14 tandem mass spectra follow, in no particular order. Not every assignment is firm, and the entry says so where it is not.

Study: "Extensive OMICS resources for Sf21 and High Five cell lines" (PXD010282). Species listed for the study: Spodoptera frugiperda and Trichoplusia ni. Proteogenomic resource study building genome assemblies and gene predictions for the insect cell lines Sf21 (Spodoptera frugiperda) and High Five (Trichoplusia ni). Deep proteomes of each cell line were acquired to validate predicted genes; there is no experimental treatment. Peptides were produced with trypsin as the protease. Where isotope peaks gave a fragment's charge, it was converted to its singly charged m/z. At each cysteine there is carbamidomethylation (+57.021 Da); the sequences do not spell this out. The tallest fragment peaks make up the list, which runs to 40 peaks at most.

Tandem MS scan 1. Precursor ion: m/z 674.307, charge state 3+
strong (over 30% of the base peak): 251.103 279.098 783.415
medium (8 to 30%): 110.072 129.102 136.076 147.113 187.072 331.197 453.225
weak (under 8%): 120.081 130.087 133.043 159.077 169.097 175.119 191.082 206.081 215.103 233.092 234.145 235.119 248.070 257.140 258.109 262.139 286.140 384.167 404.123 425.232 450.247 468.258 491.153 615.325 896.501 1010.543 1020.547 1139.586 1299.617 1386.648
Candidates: {"DYVDAASCENLPAFHPSK": "99%"}
Molecular formula: C88H129N23O30S
Theoretical neutral mass: 2019.8996 Da
Residues whose order the peaks leave open: D1-Y2, V3-A6, P12-A13
Fragment ions: imm(H) at 110.072; imm(F) at 120.081; y1-H2O at 129.102; y1-NH3 at 130.087; imm(C(cam)) at 133.043; imm(Y) at 136.076; y1 at 147.113; int AS at 159.077; int PA at 169.097; int DA at 187.072; int VD at 215.103; y2 at 234.145; int HP at 235.119; int SC at 248.070; a2 at 251.103; int DAA at 258.109; b2 at 279.098; int VDA at 286.140; y3 at 331.197; int CEN at 404.123; y4-H2O at 450.247; int PAFH at 453.225; y4 at 468.258; int SCEN at 491.153; y5 at 615.325; y7 at 783.415; y8 at 896.501; y9 at 1010.543; y10 at 1139.586; y11 at 1299.617; y12 at 1386.648

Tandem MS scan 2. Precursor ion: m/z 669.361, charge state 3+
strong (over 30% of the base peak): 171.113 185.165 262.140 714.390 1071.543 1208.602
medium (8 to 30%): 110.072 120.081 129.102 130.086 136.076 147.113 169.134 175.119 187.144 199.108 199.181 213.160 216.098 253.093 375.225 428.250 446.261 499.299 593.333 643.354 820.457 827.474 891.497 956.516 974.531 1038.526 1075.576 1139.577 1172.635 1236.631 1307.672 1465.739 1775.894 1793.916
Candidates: {"VINTLSAVHDEIAGSPVQR": "99%"}
Molecular formula: C86H144N26O29
Theoretical neutral mass: 2005.0593 Da
Residues whose order the peaks leave open: V1-I2, N3-T4, S6-A7, G14-S15, P16-Q18
Fragment ions: imm(H) at 110.072; int AV at 171.113; y1 at 175.119; a2 at 185.165; b2 at 213.160; int NT at 216.098; int HD at 253.093; b4 at 428.250; y4 at 499.299; y6 at 643.354; y7 at 714.390; y8 at 827.474; y9 at 956.516; y10 at 1071.543; y11 at 1208.602; y12 at 1307.672; y14 at 1465.739; y17-H2O at 1775.894; y17 at 1793.916

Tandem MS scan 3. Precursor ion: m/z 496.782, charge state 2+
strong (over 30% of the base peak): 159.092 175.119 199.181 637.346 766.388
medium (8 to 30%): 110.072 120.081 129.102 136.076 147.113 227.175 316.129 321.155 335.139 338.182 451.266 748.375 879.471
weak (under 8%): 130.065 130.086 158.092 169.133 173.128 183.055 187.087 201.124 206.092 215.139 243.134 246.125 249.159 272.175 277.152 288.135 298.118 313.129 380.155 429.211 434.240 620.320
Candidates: {"IIEWIYR": "99%"}
Molecular formula: C49H73N11O11
Theoretical neutral mass: 991.5491 Da
Residues whose order the peaks leave open: none
Fragment ions: imm(Y) at 136.076; y1-NH3 at 158.092; imm(W) at 159.092; y1 at 175.119; a2 at 199.181; int IE-CO at 215.139; b2 at 227.175; int IE at 243.134; int IY-CO at 249.159; int IY at 277.152; int EW-CO at 288.135; int EW-H2O at 298.118; int EW at 316.129; y2-NH3 at 321.155; y2 at 338.182; int IEW at 429.211; y3-NH3 at 434.240; y3 at 451.266; y4-NH3 at 620.320; y4 at 637.346; y5-H2O at 748.375; y5 at 766.388; y6 at 879.471

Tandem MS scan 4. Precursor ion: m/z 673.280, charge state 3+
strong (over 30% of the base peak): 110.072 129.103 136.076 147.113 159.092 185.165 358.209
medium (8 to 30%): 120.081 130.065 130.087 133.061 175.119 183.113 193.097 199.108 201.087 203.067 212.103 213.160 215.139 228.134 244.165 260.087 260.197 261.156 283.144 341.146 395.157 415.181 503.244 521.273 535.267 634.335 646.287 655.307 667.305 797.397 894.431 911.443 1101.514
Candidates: {"KEDCLWNSSM[Oxidation]DDYPNK": "90%"}
Molecular formula: C84H124N22O32S2
Theoretical neutral mass: 2016.8193 Da
Residues whose order the peaks leave open: K1-L5, W6-D12
Fragment ions: y1-H2O at 129.103; y1-NH3 at 130.087; imm(Y) at 136.076; y1 at 147.113; imm(W) at 159.092; y2 at 261.156; y3 at 358.209; y4 at 521.273; b5 at 646.287

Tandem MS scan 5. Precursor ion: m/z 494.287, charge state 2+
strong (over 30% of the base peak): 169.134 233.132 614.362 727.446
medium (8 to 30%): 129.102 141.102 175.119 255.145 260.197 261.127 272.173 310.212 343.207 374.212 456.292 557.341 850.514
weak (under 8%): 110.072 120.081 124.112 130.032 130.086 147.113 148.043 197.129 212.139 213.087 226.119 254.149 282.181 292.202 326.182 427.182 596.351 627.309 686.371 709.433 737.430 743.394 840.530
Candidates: {"M[Oxidation]ILGTIAPR": "99%"}
Molecular formula: C43H78N12O12S
Theoretical neutral mass: 986.5583 Da
Residues whose order the peaks leave open: none
Fragment ions: y1 at 175.119; b2-CH4SO at 197.129; a2 at 233.132; y2-NH3 at 255.145; b2 at 261.127; y2 at 272.173; int IAP at 282.181; b3-CH4SO at 310.212; y3-NH3 at 326.182; y3 at 343.207; b3 at 374.212; y4 at 456.292; y5 at 557.341; y6-H2O at 596.351; y6 at 614.362; y7-H2O at 709.433; y7 at 727.446; y8 at 840.530

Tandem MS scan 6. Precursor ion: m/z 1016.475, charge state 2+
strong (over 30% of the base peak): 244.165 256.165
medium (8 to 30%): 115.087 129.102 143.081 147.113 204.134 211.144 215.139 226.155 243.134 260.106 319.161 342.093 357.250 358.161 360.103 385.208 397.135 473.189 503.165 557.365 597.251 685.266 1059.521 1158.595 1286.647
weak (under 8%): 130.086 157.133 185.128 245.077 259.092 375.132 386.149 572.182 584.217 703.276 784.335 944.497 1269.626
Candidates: {"AALEDDMQVDEEESLLPK": "99%"}
Molecular formula: C85H138N20O35S
Theoretical neutral mass: 2030.9354 Da
Species: Spodoptera frugiperda
Residues whose order the peaks leave open: D5-M7, S14-L15
Fragment ions: a2 at 115.087; y1-H2O at 129.102; y1-NH3 at 130.086; b2 at 143.081; y1 at 147.113; int AL-CO at 157.133; int AL at 185.128; int LP at 211.144; int LE-CO at 215.139; y2-H2O at 226.155; int LE at 243.134; y2 at 244.165; int ED at 245.077; b3 at 256.165; int EE at 259.092; int MQ at 260.106; int EDD-H2O at 342.093; y3 at 357.250; int LED at 358.161; int EDD at 360.103; int DMQ at 375.132; b4 at 385.208; int LEDD at 473.189; int DEEE at 503.165; y5 at 557.365; b6-H2O at 597.251; y8 at 944.497; y9 at 1059.521; y10 at 1158.595; y11-NH3 at 1269.626; y11 at 1286.647

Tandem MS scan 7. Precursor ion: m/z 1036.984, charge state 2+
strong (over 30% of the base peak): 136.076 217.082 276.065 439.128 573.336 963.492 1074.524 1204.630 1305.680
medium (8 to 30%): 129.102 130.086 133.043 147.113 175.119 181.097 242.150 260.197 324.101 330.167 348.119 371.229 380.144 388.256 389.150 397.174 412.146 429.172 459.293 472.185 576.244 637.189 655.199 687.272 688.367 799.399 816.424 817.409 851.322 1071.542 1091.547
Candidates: {"TDYCDLTLQFQDNAQLK": "99%"}
Molecular formula: C89H137N23O32S
Theoretical neutral mass: 2071.9521 Da
Residues whose order the peaks leave open: T1-D2, C4-D5
Fragment ions: y1-H2O at 129.102; y1-NH3 at 130.086; imm(C(cam)) at 133.043; imm(Y) at 136.076; y1 at 147.113; b2 at 217.082; int LQ at 242.150; y2 at 260.197; int CD at 276.065; int YC at 324.101; int DLT at 330.167; y3-NH3 at 371.229; b3 at 380.144; y3 at 388.256; int CDL at 389.150; int QDNA at 429.172; int DYC at 439.128; y4 at 459.293; y5 at 573.336; b5-H2O at 637.189; b5 at 655.199; y6 at 688.367; y7-NH3 at 799.399; y7 at 816.424; b7-H2O at 851.322; y8 at 963.492; y9-NH3 at 1074.524; y9 at 1091.547; y10 at 1204.630; y11 at 1305.680

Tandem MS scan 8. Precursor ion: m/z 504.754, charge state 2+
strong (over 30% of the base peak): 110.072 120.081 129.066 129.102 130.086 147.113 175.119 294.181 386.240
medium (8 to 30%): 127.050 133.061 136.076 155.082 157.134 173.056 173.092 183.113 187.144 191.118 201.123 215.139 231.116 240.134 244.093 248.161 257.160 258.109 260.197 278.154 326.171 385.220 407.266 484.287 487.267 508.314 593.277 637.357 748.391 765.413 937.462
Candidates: {"AGDQETIFK": "55%", "AGDQETLFK": "40%"}
The sequence fits with Ile and with Leu.
Fragment ions for the leading candidate: imm(F) at 120.081; b2 at 129.066; y1-H2O at 129.102; y1-NH3 at 130.086; y1 at 147.113; int GD at 173.056; int TI-CO at 187.144; int TI at 215.139; b3 at 244.093; int QE at 258.109; y2 at 294.181; y3 at 407.266; y4 at 508.314; y5 at 637.357; y6-NH3 at 748.391; y6 at 765.413; y8 at 937.462

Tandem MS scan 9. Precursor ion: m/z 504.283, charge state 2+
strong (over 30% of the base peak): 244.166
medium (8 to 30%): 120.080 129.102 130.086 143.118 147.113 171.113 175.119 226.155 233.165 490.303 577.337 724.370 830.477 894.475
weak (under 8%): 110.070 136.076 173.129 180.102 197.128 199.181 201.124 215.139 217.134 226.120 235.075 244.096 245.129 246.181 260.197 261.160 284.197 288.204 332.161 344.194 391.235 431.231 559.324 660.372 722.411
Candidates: {"LGLM[Oxidation]SPFVK": "99%"}
Molecular formula: C47H78N10O12S
Theoretical neutral mass: 1006.5521 Da
Residues whose order the peaks leave open: P6-F7
Fragment ions: imm(F) at 120.080; y1-H2O at 129.102; y1-NH3 at 130.086; a2 at 143.118; y1 at 147.113; b2 at 171.113; y2 at 246.181; b3 at 284.197; int SPF at 332.161; int PFV at 344.194; b4 at 431.231; y4 at 490.303; y5-H2O at 559.324; y5 at 577.337; y6-CH4SO at 660.372; y6 at 724.370; y8-CH4SO at 830.477; y8 at 894.475

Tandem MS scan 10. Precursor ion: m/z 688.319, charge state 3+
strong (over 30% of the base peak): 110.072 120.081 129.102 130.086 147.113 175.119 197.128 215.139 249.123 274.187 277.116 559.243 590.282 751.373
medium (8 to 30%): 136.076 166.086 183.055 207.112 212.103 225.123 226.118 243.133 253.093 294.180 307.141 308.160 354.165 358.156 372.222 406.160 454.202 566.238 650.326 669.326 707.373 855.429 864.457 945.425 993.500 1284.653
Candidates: {"ELEMM[Oxidation]ENGEEVVREPQK": "45%", "ELEM[Oxidation]MENGEEVVREPQK": "40%"}
Too few site-determining ions to place the modification firmly.
Fragment ions for the leading candidate: y1-H2O at 129.102; y1-NH3 at 130.086; y1 at 147.113; a2 at 215.139; b2-H2O at 225.123; b2 at 243.133; b3-H2O at 354.165; y3 at 372.222; y11 at 1284.653

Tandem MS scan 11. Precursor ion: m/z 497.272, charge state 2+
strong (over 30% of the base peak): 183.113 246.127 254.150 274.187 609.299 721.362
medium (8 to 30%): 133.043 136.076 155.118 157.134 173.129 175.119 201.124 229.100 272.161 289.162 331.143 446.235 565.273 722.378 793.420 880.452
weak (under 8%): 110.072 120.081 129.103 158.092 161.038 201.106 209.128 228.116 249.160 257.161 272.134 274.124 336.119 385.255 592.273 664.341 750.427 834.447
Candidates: {"LSALYGDVR": "99%"}
Molecular formula: C44H72N12O14
Theoretical neutral mass: 992.5291 Da
Residues whose order the peaks leave open: G6-D7
Fragment ions: imm(Y) at 136.076; y1-NH3 at 158.092; a2 at 173.129; y1 at 175.119; b2-H2O at 183.113; b2 at 201.124; b3-H2O at 254.150; y2-NH3 at 257.161; b3 at 272.161; y2 at 274.187; int YGD at 336.119; y4 at 446.235; y5-NH3 at 592.273; y5 at 609.299; y6 at 722.378; y7 at 793.420; y8 at 880.452

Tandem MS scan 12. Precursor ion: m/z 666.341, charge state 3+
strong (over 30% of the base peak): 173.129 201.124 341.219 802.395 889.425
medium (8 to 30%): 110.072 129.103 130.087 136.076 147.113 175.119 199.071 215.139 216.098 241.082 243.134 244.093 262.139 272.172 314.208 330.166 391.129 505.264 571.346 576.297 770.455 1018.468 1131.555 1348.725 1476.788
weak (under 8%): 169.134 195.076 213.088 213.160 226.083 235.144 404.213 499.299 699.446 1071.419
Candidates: {"NEM[Oxidation]LQQSISNHKPLVDK": "90%"}
Molecular formula: C84H141N25O29S
Theoretical neutral mass: 1996.0048 Da
Residues whose order the peaks leave open: N1-E2, L4-H11, P13-V15
Fragment ions: imm(H) at 110.072; y1-H2O at 129.103; y1-NH3 at 130.087; y1 at 147.113; a2 at 216.098; b2-H2O at 226.083; b2 at 244.093; y2 at 262.139; y6-H2O++ at 341.219; b3 at 391.129; y5 at 571.346; y6 at 699.446; y12-NH3 at 1348.725; y13-NH3 at 1476.788

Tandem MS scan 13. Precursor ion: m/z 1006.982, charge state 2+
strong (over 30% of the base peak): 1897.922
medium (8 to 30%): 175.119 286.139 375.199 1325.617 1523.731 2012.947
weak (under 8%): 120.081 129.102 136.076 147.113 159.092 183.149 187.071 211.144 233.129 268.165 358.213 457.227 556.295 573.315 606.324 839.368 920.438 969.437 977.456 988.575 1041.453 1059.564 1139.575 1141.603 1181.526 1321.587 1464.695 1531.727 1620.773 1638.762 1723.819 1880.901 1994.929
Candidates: {"DPYGVRPLFEYWDAER": "90%"}
Molecular formula: C94H129N23O27
Theoretical neutral mass: 2011.9428 Da
Residues whose order the peaks leave open: P2-R6, P7-E10, Y11-W12, A14-E15
Fragment ions: imm(F) at 120.081; imm(Y) at 136.076; imm(W) at 159.092; y1 at 175.119; int PL-CO at 183.149; int DA at 187.071; int PL at 211.144; int PLF at 358.213; y3 at 375.199; int PYGVR at 573.315; y6 at 839.368; y10 at 1325.617; y11-NH3 at 1464.695; b12 at 1523.731; b13 at 1638.762; y15-NH3 at 1880.901; y15 at 1897.922; prec at 2012.947

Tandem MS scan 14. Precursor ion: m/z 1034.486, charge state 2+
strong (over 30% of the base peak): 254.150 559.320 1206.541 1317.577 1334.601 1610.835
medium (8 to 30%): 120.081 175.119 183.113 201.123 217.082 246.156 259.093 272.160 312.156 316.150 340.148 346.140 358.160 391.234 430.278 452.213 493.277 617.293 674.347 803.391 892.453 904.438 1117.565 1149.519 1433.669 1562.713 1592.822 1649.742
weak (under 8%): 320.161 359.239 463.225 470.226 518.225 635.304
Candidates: {"VTAFSEVQGNMTEDEALAR": "99%"}
Molecular formula: C86H138N24O33S
Theoretical neutral mass: 2066.9579 Da
Species: Spodoptera frugiperda
Residues whose order the peaks leave open: V1-T2, N10-M11
Fragment ions: imm(F) at 120.081; y1 at 175.119; b2-H2O at 183.113; b2 at 201.123; int SE at 217.082; y2 at 246.156; b3-H2O at 254.150; b3 at 272.160; int SEV at 316.150; int TAF at 320.161; y3 at 359.239; y4 at 430.278; y5 at 559.320; b6-H2O at 617.293; b6 at 635.304; y6 at 674.347; y7 at 803.391; y8 at 904.438; y10 at 1149.519; y11 at 1206.541; y12-NH3 at 1317.577; y12 at 1334.601; y13 at 1433.669; y14 at 1562.713; y15 at 1649.742